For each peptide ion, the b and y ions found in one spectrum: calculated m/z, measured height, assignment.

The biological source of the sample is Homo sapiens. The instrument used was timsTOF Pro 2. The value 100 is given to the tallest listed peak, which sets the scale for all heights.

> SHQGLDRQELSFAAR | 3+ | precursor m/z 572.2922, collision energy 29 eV
225.098 21 b2
317.193 5 y3
353.157 33 b3
397.699 23 b7^2
410.178 11 b4
461.243 8 y8^2
461.728 20 b8^2
464.262 8 y4
523.262 16 b5
526.249 14 b9^2
539.294 42 y9^2
551.294 27 y5
582.791 8 b10^2
596.807 23 y10^2
626.307 6 b11^2
638.289 5 b6
653.349 23 y11^2
664.378 14 y6
681.860 66 y12^2
699.842 9 b12^2
745.889 100 y13^2
793.420 11 y7
794.390 4 b7
921.479 9 y8
922.449 2 b8
1051.492 7 b9
1077.580 9 y9

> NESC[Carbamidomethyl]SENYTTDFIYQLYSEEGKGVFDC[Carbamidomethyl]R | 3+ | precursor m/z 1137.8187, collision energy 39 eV
335.150 53 y2
491.155 55 b4
597.245 34 y4
707.230 50 b6
780.362 14 y13^2
821.273 19 b7
925.923 49 y15^2
984.336 30 b8
1113.512 97 y18^2
1164.036 54 y19^2
1214.560 14 y20^2
1296.092 64 y21^2
1301.459 15 b11
1446.632 15 y12
1461.150 74 y24^2
1584.682 100 y26^2

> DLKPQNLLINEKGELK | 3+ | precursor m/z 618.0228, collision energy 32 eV
229.118 100 b2
348.687 31 b6^2
409.224 24 y7^2
446.261 33 y4
454.266 45 b4
522.308 57 y9^2
574.356 11 y5
578.850 88 y10^2
582.325 34 b5
696.367 28 b6
703.398 12 y6
732.414 27 b13^2
748.428 23 y13^2
809.452 23 b7
817.441 22 y7
930.525 28 y8
1043.609 56 y9
1156.694 43 y10
1270.737 38 y11

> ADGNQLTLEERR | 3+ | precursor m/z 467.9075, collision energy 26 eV
295.156 45 y4^2
331.220 65 y2
351.698 30 y5^2
358.136 24 b4
402.222 39 y6^2
458.764 10 y7^2
522.793 13 y8^2
579.815 25 y9^2
589.305 57 y4
608.326 100 y10^2
665.839 80 y11^2
702.389 23 y5
803.437 9 y6

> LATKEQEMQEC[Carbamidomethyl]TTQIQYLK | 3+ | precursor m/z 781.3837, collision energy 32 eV
414.271 27 b4
423.260 79 y3
466.231 38 b8^2
530.261 64 b9^2
551.319 100 y4
594.782 49 b10^2
664.403 15 y5
671.372 69 b6
725.321 29 b12^2
893.509 14 y7
931.455 15 b8
994.557 81 y8
1079.511 27 y17^2
1098.519 31 b18^2

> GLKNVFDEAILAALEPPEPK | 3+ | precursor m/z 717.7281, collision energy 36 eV
244.166 15 y2
387.711 4 b7^2
413.251 4 b4
452.232 5 b8^2
470.261 9 y4
487.751 9 b9^2
512.319 7 b5
544.293 11 b10^2
567.314 100 y5
589.345 2 y11^2
636.353 5 b12^2
659.388 2 b6
671.872 8 b13^2
689.385 9 y13^2
696.356 13 y6
774.414 5 b7
792.935 2 b15^2
809.440 11 y7
880.477 24 y8
903.457 9 b8
951.515 20 y9
954.509 5 b18^2
974.494 16 b9
1064.599 15 y10
1087.578 9 b10
1177.683 12 y11
1200.662 8 b11

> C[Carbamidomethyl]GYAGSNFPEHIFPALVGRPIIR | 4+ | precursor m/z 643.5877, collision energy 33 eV
218.059 62 b2
381.123 26 b3
462.311 43 y8^2
498.340 57 y4
546.356 43 y10^2
619.890 54 y11^2
676.432 47 y12^2
710.256 40 b7
744.962 36 y13^2
809.483 50 y14^2
858.009 73 y15^2
931.544 79 y16^2
959.451 29 b18^2
988.565 100 y17^2
994.652 27 y9
1032.081 80 y18^2
1060.592 26 y19^2
1096.110 72 y20^2

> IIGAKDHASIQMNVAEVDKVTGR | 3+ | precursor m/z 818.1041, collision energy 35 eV
333.188 28 y3
355.234 31 b4
432.257 25 y4
452.248 53 y8^2
487.767 72 y9^2
537.301 36 y10^2
567.817 64 b11^2
594.323 78 y11^2
633.337 66 b12^2
659.843 37 y12^2
675.378 29 y6
690.359 87 b13^2
735.415 57 b7
739.893 29 b14^2
775.411 34 b15^2
780.414 64 y14^2
806.452 12 b8
893.484 27 b9
903.489 11 y8
927.978 46 y17^2
974.527 60 y9
985.492 51 y18^2
1006.568 100 b10
1049.539 12 y19^2
1060.562 48 b20^2
1073.595 57 y10
1113.568 12 y21^2
1187.638 11 y11
1318.678 26 y12
1446.737 28 y13
1478.778 28 b14
1559.821 11 y14

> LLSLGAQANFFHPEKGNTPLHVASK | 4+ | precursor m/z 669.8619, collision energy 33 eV
314.207 47 b3
376.227 99 y7^2
426.751 71 y8^2
541.309 11 y5
689.378 29 y13^2
751.446 10 y7
757.907 10 y14^2
831.442 20 y15^2
852.494 36 y8
904.976 90 y16^2
961.997 30 y17^2
966.537 31 y9
997.516 100 y18^2
1061.545 27 y19^2
1097.064 13 y20^2
1125.574 47 y21^2
1151.653 27 y11
1514.807 23 y14